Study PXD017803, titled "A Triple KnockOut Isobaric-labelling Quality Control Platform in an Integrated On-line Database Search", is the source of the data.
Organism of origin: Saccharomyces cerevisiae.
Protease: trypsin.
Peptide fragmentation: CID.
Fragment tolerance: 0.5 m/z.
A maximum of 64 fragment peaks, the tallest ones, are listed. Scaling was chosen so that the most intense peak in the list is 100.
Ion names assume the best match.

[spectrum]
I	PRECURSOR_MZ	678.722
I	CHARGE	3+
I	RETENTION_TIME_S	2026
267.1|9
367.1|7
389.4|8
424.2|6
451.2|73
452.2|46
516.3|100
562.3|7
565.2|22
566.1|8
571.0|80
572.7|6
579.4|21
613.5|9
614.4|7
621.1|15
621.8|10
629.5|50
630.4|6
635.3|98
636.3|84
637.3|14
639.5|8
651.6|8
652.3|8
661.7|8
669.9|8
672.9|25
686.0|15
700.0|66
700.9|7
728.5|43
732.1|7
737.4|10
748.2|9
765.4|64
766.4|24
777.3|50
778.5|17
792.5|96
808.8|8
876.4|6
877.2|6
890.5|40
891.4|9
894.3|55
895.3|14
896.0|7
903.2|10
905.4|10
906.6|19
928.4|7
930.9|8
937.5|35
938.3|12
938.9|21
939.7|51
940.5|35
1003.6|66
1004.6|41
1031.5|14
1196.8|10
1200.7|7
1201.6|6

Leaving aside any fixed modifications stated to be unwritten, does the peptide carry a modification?
Yes. To report: an iTRAQ 8-plex tag on the N-terminus and an iTRAQ 8-plex tag on K12.

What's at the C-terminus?
Lysine, i.e. K.

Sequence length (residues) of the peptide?
Number of residues: 12.

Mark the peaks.
m/z 451.2: y1 +K[iTRAQ8plex]
m/z 579.4: y2 +Q
m/z 765.4: y4 +EG
m/z 894.3: y5 +E
m/z 1031.5: y6 +H
m/z 516.3: y6^2
m/z 572.7: y7^2 +I
m/z 629.5: y8^2 +L
m/z 777.3: b4
m/z 389.4: b4^2
m/z 890.5: b5 +L
m/z 1003.6: b6 +I
m/z 571.0: b7^2 +H
m/z 635.3: b8^2 +E
m/z 700.0: b9^2 +E
m/z 728.5: b10^2 +G
m/z 876.4: y5-H2O
m/z 424.2: a1
m/z 672.9: precursor-H2O^3
m/z 766.4: y4 M+1
m/z 778.5: b4 M+1
m/z 891.4: b5 M+1
m/z 895.3: y5 M+1
m/z 1004.6: b6 M+1

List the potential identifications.
  [iTRAQ8plex]-FPLDLIHEEGQK[iTRAQ8plex] [near certain, 99%]

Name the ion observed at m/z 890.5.
The ion b5 accounts for m/z 890.5: the first 5 residues (FPLDL), charge 1+.

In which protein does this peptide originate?
Mitochondrial import inner membrane translocase subunit TIM50 (TIM50, Q02776), residues 393 to 404.